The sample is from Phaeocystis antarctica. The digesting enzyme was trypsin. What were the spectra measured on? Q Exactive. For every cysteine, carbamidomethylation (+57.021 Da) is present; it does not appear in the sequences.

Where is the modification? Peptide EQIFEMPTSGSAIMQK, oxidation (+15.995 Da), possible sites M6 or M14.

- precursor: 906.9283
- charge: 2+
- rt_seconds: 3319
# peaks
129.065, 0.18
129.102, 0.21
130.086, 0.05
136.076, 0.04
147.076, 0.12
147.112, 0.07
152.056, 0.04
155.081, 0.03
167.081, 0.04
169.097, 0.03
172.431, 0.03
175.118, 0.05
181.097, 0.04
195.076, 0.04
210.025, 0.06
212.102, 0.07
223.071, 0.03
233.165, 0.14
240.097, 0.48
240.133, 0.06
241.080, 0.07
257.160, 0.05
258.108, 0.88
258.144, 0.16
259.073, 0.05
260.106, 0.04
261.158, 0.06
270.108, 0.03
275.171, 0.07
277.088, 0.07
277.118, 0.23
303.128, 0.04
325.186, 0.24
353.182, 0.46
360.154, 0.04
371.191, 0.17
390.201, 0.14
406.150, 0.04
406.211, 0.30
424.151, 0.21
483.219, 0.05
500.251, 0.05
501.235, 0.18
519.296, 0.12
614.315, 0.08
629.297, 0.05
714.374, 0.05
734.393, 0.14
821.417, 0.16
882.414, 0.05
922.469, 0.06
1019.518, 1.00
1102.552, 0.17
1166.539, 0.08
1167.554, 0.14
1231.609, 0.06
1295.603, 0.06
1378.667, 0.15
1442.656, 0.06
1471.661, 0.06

M6 carries the modification: EQIFEM(ox)PTSGSAIMQK. Take y3 at 406.211, y8 at 821.417 and y10 at 1019.518: this evidence fits M6 and not M14.

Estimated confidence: 99%
Labelled peaks:
129.102: y1-H2O
130.086: y1-NH3
147.112: y1
233.165: IF-CO internal
240.097: b2-H2O
241.080: b2-NH3
257.160: y2-H2O
258.108: b2
258.144: y2-NH3
260.106: MQ internal
261.158: IF internal
275.171: y2
277.118: FE internal
303.128: SGSA internal
353.182: b3-H2O
371.191: b3
390.201: IFE internal
406.211: y3
424.151: FEM(ox) internal
500.251: b4-H2O
501.235: b4-NH3
519.296: y4
629.297: b5-H2O
734.393: y7
821.417: y8
922.469: y9
1019.518: y10
1102.552: y11-CH4SO
1166.539: y11
1295.603: y12
1378.667: y13-CH4SO
1442.656: y13